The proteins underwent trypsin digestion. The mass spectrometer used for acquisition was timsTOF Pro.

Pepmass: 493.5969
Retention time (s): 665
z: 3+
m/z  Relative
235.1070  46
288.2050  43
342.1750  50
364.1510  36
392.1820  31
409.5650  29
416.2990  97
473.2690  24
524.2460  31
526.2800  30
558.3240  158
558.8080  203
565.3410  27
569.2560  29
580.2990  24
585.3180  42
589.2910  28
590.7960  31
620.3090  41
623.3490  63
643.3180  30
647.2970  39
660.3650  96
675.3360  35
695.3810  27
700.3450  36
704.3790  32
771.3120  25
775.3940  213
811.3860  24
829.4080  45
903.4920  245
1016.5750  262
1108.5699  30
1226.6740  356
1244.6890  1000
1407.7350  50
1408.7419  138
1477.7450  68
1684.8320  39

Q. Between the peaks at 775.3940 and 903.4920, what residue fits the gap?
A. The gap comes to 128.0980. The residue that fits is lysine (K), residue mass 128.0950.

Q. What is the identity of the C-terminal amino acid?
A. Lysine [K].

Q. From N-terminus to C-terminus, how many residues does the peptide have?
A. Residues: 12.

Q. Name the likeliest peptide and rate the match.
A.
1) AYEVLKDEDLRK - 99%

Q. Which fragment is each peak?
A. y3 (416.30), y5 (660.37), y6 (775.39), y7 (903.49), y8 (1016.58), y9^2 (558.32), y10 (1244.69), y11 (1407.74), y11^2 (704.38), b2 (235.11), b3 (364.15), y10-H2O (1226.67), y11-H2O^2 (695.38), internal YEV (392.18)

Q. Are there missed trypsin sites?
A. The enzyme failed to cut after K6 and R11, giving a count of 2.